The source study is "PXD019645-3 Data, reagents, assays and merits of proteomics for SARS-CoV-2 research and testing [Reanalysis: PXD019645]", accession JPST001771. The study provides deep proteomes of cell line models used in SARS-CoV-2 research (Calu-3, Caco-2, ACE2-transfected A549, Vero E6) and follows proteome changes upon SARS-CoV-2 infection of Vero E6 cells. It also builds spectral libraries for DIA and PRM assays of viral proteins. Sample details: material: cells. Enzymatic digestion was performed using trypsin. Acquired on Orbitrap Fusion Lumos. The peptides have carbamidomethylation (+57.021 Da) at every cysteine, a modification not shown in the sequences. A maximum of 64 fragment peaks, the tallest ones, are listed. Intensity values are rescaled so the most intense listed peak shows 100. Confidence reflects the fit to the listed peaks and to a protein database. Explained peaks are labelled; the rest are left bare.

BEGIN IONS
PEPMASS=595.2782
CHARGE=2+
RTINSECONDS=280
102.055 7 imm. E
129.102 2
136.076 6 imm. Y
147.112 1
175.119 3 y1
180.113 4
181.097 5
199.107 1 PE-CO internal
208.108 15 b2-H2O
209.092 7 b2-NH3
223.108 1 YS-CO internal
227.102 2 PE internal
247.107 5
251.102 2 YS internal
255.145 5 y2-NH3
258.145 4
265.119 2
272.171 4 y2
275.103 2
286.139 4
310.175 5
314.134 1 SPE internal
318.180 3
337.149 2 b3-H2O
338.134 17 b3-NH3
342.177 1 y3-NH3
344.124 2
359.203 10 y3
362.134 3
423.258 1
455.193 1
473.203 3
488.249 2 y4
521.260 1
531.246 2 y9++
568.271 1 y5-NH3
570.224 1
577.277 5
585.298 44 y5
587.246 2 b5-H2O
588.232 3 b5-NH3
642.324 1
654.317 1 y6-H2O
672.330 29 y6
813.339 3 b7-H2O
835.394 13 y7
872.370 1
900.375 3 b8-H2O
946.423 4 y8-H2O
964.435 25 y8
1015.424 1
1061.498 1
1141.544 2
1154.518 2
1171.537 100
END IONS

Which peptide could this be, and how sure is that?
QPEYSPESPR
Assignment confidence: confident, 99%

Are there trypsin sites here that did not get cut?
No missed cleavages.